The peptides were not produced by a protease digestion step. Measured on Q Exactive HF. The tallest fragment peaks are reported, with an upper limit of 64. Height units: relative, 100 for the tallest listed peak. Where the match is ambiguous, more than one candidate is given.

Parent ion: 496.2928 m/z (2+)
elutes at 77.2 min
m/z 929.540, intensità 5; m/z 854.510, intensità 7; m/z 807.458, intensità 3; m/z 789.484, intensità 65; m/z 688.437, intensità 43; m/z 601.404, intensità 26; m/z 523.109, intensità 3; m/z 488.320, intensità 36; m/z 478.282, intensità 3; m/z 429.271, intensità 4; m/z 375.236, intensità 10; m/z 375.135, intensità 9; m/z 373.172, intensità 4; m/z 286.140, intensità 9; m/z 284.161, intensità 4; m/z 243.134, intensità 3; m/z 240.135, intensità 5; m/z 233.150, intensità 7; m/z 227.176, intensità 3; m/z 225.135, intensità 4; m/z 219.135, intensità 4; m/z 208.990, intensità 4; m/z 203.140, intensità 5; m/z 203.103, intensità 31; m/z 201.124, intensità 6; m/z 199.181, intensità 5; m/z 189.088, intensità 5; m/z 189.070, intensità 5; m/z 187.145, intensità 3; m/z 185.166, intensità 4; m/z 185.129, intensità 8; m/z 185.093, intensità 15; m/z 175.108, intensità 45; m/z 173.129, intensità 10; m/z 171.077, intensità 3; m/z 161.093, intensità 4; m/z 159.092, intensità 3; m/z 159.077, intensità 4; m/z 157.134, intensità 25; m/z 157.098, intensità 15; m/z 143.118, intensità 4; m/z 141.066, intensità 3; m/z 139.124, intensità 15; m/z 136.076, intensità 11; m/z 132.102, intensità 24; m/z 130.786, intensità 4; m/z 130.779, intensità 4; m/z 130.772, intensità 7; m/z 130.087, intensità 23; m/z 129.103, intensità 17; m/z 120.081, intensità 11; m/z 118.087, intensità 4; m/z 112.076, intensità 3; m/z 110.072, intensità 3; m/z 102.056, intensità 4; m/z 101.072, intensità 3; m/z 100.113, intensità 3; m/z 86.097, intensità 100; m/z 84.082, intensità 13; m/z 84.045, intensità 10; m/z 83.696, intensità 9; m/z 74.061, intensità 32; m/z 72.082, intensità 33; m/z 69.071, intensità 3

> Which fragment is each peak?
- 74.061: a1+
- 86.097: imm L/I
- 132.102: y1+
- 161.093: internal TS-CO
- 171.077: internal TS-H2O
- 175.108: a2+
- 185.093: b2-H2O+
- 189.088: internal TS
- 199.181: internal LL-CO
- 201.124: y2-H2O+
- 203.103: b2+
- 219.135: y2+
- 227.176: internal LL
- 286.140: b3-H2O+
- 373.172: b4-H2O+
- 375.236: y3+
- 488.320: y4+
- 601.404: y5+
- 688.437: y6+
- 789.484: y7+

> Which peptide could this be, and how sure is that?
{"TTTSLLRSL": "confident"}

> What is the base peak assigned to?
m/z 86.097, ion imm L/I, the immonium ion of leucine or isoleucine.

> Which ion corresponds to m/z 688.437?
You are looking at y6+ at m/z 688.437, which corresponds to the last 6 residues (SLLRSL), charge 1+.